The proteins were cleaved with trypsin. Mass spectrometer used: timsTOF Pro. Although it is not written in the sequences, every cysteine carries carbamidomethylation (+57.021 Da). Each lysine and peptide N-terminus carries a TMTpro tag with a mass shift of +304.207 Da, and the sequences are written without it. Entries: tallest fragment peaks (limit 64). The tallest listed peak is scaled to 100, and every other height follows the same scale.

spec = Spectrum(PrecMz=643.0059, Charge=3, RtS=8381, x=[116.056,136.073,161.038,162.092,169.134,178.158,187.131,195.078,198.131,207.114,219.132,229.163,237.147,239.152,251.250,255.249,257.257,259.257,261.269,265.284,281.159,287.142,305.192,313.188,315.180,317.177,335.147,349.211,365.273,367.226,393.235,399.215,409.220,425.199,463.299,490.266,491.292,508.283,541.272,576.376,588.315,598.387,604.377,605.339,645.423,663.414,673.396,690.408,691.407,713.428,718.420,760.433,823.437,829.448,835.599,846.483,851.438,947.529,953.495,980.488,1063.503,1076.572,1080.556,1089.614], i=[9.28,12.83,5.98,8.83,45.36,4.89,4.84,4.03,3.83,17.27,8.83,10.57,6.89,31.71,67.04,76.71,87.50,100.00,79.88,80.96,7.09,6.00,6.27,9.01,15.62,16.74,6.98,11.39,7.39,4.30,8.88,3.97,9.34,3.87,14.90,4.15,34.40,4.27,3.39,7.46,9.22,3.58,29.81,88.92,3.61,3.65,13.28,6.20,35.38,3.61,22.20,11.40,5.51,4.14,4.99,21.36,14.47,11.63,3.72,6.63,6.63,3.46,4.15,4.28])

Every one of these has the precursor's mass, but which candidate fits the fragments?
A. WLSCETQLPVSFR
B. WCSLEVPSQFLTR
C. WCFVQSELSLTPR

Answer: A
b and y ion matches: 12 for A, 5 for B and 1 for C.

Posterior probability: 99%
Fragment matches:
y3	409.220
a1	463.299
b1	491.292
y4	508.283
a2	576.376
y5-NH3	588.315
b2	604.377
y5	605.339
a3	663.414
b3-H2O	673.396
b3	691.407
y6	718.420
y7-NH3	829.448
y7	846.483
b4	851.438
y8	947.529
b5	980.488
y9	1076.572